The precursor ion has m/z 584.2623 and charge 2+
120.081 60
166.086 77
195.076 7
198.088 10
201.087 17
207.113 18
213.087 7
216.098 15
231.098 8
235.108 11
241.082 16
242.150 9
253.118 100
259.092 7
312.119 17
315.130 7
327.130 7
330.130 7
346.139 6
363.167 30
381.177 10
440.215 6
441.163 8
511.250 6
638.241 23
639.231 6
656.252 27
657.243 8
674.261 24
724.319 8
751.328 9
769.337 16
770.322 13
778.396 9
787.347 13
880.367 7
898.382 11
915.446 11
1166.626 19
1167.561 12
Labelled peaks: 166.086 y1 | 253.118 y2 | 381.177 y3 | 259.092 b2 | 330.130 b3 | 674.261 b6 | 787.347 b7 | 235.108 y2-H2O | 363.167 y3-H2O | 241.082 b2-H2O | 312.119 b3-H2O | 441.163 b4-H2O | 656.252 b6-H2O | 657.243 b6-NH3 | 769.337 b7-H2O | 770.322 b7-NH3 | 898.382 b8-NH3 | 231.098 a2 | 198.088 internal-NT-H2O | 201.087 internal-EA | 216.098 internal-NT | 242.150 internal-LQ | 315.130 internal-AEN | 120.081 Imm-F
Interpretation: EEAENTLQSF
Match confidence: confident, 99%
PTMs: none; Precursor error: +0.8 ppm; Source protein: Vimentin (VIM, P08670); Position in protein: 197-206; Taxon: Homo sapiens; Neutral mass: 1166.510 Da; Stretches of unproven order: E4-T6

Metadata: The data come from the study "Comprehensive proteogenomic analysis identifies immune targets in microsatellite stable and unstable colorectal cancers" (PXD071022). Species: Homo sapiens. Recorded for this sample: material: primary tumor tissue (colon); clinical group: colorectal adenocarcinoma; extract: HLA class I peptides (W6/32 immunoprecipitation). The workflow contained no protease digestion step. What were the spectra measured on? Orbitrap Ascend.